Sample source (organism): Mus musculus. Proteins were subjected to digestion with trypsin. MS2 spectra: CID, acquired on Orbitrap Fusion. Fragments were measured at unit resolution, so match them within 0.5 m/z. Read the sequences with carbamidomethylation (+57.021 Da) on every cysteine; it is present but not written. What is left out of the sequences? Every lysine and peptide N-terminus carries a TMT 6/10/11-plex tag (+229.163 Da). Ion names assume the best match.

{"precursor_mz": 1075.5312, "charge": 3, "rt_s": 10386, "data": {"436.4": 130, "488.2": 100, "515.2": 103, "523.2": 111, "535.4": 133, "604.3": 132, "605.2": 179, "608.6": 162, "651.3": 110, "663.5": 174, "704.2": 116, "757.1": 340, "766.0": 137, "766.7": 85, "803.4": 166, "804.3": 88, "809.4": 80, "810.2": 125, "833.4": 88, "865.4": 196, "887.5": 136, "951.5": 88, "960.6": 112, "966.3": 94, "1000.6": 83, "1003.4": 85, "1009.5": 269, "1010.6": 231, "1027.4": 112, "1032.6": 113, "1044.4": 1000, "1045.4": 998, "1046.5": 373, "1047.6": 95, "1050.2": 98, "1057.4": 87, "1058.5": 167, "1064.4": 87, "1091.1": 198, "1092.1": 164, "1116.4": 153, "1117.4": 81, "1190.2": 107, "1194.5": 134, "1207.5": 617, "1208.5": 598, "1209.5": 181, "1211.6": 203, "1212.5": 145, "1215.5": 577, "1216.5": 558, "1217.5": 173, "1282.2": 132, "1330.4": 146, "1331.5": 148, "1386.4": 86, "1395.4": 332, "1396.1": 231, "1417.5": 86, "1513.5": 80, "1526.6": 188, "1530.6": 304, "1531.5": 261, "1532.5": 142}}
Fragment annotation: y4 at 535.4 | y5 at 663.5 | y7 at 833.4 | y9 at 1044.4 | y10 at 1207.5 | y10 2+ at 604.3 | b3 at 515.2 | b7 at 1003.4 | b8 at 1116.4 | b9 at 1215.5 | b10 at 1330.4 | b11 at 1417.5 | b12 at 1530.6 | b13 2+ at 809.4 | b17 2+ at 1009.5 | b18 2+ at 1091.1 | b24 2+ at 1395.4 | y9-NH3 at 1027.4 | b12-NH3 at 1513.5 | b17-H2O 2+ at 1000.6 | b8 13C at 1117.4 | b9 13C at 1216.5 | b10 13C at 1331.5 | b12 13C at 1531.5
Best match: ATLDEEDLVDSLSEGDVYPNGLQVNFR (99%)
PTMs: only the fixed ones; Calculated monoisotopic mass: 3223.5724 Da; Error: -0.2 ppm; Share of listed intensity explained: 45%; Backbone bonds with an ion: 14 of 26; Neutral mass: 3223.572 Da